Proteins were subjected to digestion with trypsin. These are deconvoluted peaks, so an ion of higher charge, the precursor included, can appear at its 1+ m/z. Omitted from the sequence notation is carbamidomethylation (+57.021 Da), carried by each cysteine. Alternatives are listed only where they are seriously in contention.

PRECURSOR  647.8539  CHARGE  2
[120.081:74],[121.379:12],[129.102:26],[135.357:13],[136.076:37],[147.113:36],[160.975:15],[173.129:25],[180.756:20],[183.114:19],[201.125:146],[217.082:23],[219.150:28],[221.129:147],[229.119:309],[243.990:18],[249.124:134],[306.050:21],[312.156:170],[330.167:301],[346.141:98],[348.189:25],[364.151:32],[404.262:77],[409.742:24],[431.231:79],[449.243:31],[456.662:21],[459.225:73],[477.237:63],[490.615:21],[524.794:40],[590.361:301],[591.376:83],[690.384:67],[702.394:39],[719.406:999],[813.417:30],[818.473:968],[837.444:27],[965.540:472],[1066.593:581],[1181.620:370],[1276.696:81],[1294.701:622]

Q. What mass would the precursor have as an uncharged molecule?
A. (m/z − 1.00728) × 2 = 1293.693 Da.

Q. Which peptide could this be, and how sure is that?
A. LDTFVESVTRK
P(correct): 99%

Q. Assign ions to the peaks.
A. 719.406 = y6; 818.473 = y7; 1294.701 = parent; 1066.593 = y9; 965.540 = y8; 1181.620 = y10; 229.119 = b2; 330.167 = b3; 590.361 = y5; 312.156 = b3-H2O; 221.129 = internal TF-CO; 201.125 = a2; 249.124 = internal TF; 346.141 = internal DTF-H2O; 404.262 = y3; 120.081 = imm F; 459.225 = b4-H2O; 477.237 = b4; 524.794 = y9-H2O²⁺; 147.113 = y1; 364.151 = internal DTF; 449.243 = a4; 129.102 = y1-H2O; 409.742 = y7²⁺; 217.082 = internal DT

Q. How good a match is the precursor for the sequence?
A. The calculated m/z comes out at 647.8537, for an error of +0.3 ppm.

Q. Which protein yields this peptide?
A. V-type proton ATPase subunit C (LOC113503154, A0A7E5WKY2, Trichoplusia ni), residues 60 to 70.

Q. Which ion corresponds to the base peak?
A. m/z 719.406 is identified as y6, representing the last 6 residues (ESVTRK), charge 1+.